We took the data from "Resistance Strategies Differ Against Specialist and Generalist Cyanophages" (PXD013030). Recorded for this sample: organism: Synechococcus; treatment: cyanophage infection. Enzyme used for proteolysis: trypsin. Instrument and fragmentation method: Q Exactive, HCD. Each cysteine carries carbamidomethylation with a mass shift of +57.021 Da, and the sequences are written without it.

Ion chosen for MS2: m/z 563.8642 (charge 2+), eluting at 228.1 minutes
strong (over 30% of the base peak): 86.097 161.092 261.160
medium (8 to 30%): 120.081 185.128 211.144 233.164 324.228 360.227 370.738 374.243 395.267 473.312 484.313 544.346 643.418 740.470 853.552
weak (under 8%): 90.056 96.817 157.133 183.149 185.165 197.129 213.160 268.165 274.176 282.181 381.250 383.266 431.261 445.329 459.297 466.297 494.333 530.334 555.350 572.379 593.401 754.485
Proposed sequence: LFLVVAPILAA, 99%
Calculated mass: 1125.7162 Da | Mass error: -2.1 ppm | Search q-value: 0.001 | Peptide ends: one end was not made by the enzyme | Residues the ladder does not order: L1-F2
Peak labels:
86.097	imm(L/I)
90.056	y1
120.081	imm(F)
157.133	internal LA-CO
161.092	y2
183.149	internal PI-CO
185.128	internal LA
185.165	internal LV-CO
211.144	internal PI
213.160	internal LV
233.164	a2
261.160	b2
268.165	internal VAP
274.176	y3
282.181	internal API
324.228	internal PIL
360.227	internal FLV
374.243	b3
381.250	internal VAPI
383.266	internal LVVA
395.267	internal APIL
459.297	internal FLVV
473.312	b4
484.313	y5
555.350	y6
572.379	b5
643.418	b6
740.470	b7
853.552	b8